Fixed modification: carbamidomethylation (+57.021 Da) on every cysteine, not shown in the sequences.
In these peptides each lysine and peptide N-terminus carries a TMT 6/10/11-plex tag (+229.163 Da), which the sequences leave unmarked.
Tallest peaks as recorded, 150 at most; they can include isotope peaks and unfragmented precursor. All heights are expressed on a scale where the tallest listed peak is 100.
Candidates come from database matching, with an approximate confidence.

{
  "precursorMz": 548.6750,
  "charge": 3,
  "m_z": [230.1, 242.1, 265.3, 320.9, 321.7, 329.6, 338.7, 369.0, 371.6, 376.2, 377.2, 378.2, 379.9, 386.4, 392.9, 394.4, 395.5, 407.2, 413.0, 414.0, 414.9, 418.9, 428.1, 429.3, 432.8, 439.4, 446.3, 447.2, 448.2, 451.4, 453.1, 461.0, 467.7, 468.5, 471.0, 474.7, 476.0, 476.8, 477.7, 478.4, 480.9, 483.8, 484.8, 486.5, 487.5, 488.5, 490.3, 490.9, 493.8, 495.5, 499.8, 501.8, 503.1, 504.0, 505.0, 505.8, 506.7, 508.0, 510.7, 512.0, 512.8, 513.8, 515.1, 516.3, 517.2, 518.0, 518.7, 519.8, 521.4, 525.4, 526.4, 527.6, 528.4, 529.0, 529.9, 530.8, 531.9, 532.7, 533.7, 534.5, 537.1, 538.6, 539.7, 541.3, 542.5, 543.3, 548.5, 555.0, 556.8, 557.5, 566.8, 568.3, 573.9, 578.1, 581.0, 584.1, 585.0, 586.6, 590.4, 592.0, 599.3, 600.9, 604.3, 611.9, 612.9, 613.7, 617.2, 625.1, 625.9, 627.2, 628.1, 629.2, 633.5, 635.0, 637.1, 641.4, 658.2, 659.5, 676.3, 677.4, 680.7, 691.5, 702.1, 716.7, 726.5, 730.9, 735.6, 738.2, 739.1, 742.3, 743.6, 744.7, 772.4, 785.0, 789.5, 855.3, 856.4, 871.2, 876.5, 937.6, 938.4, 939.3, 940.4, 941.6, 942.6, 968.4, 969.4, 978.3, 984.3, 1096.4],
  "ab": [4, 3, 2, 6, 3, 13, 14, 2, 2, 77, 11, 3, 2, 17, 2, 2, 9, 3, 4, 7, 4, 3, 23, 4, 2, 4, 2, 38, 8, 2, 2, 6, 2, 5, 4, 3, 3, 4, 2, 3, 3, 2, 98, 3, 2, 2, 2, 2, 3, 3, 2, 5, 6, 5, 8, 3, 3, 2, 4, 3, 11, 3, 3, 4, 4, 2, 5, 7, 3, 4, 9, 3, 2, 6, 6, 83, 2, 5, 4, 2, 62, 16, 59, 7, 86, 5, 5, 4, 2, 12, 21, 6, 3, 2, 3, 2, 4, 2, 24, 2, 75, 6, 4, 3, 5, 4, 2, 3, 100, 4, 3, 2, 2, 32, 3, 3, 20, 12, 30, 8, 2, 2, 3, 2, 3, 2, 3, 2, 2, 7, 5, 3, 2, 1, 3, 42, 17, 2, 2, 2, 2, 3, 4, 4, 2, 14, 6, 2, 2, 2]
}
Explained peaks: none
Top candidate: no peptide assigned
Observed mass: 1643.003 Da

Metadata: Origin (species): Saccharomyces cerevisiae. Recorded for this sample: run type: fraction series; method: TMT 2-plex, multinotch SPS-MS3, Orbitrap Fusion; fraction: fraction 6. Expect fragment mass errors of up to 0.5 m/z.